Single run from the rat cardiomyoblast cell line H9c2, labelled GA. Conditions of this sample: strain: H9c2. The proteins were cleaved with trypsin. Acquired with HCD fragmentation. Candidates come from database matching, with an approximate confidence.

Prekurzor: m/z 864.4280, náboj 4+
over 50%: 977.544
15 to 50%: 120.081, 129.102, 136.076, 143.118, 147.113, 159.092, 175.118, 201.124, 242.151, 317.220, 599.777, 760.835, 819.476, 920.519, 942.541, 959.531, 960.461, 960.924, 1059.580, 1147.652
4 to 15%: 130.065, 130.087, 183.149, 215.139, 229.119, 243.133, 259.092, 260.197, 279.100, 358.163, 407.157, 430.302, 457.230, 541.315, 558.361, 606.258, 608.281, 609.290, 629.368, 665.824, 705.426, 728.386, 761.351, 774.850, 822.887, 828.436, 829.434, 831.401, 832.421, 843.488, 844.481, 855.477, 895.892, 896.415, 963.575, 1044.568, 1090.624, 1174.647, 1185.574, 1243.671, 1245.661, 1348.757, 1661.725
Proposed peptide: YDQQAEEDLRNWIEEVTGMGIGTNFQLGLK
Estimated probability: 90%
Runners-up: n/a
Elemental formula: C151H232N40O51S; Precursor error: +9.2 ppm; Intensity explained: 59%; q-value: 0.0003; Neutral mass: 3453.683 Da; Stretches of unproven order: Y1-D2, Q4-A5, E6-W12, E15-M19
Annotation: 120.081: immonium F, 129.102: y1-H2O, 130.087: y1-NH3, 136.076: immonium Y, 147.113: y1, 159.092: immonium W, 201.124: VT internal, 215.139: IE-CO internal, 229.119: DL internal, 242.151: QL internal, 243.133: IE internal, 259.092: EE internal, 260.197: y2, 279.100: b2, 317.220: y3, 358.163: EDL internal, 407.157: b3, 430.302: y4, 457.230: RNW internal, 558.361: y5, 606.258: b5, 705.426: y6, 774.850: b12(2+), 819.476: y7, 895.892: b14(2+), 920.519: y8, 959.531: y9-H2O, 977.544: y9, 1090.624: y10, 1147.652: y11, 1661.725: b13